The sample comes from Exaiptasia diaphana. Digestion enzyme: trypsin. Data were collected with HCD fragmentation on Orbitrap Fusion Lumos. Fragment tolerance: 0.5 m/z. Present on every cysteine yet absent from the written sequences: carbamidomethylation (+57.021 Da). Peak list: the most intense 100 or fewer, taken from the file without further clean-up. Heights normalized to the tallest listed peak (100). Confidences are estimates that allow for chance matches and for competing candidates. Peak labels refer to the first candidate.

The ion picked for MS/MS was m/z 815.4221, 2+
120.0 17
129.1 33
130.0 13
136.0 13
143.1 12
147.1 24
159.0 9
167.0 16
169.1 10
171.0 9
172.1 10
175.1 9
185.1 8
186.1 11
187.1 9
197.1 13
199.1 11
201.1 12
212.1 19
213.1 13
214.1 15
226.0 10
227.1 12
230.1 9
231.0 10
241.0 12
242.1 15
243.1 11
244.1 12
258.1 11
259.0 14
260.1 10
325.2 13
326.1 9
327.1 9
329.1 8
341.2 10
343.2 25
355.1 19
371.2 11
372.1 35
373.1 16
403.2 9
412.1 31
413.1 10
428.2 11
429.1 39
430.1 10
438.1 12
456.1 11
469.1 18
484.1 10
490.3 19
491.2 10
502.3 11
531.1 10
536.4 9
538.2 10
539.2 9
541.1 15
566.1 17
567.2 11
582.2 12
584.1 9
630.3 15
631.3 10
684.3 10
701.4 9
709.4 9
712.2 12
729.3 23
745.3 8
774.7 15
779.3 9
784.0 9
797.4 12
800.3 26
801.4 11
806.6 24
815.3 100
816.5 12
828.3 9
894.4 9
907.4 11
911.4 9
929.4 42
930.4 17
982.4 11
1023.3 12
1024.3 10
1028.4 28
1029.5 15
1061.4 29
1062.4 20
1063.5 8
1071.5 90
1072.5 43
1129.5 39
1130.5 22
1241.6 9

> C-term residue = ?
K = lysine.

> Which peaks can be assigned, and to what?
147.1	y_1
260.1	y_2
502.3	y_4
630.3	y_5
729.3	y_6
800.3	y_7
929.4	y_8
1028.4	y_9
1129.5	y_10
259.0	b_2
129.1	y_1-H2O
242.1	y_2-H2O
911.4	y_8-H2O
241.0	b_2-H2O
412.1	b_4-H2O
584.1	b_6-H2O
982.4	b_10-H2O
231.0	a_2
355.1	b_3-H2O or y_3-H2O
373.1	b_3 or y_3
484.1	b_5-NH3 or y_4-H2O
806.6	prec-H2O++
413.1	b_4-H2O M+1
801.4	y_7 M+1
930.4	y_8 M+1
1029.5	y_9 M+1
1130.5	y_10 M+1

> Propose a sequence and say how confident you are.
* EENGATVEAVQELIK (confidence 98%)

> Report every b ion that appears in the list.
b2.

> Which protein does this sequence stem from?
Spectrin beta chain (A0A913X4F3), residues 1240 to 1254; it is shared, with other genes numbering 1.

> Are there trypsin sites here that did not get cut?
Missed cleavages: none.

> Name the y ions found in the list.
y1, y2, y4, y5, y6, y7, y8, y9 and y10.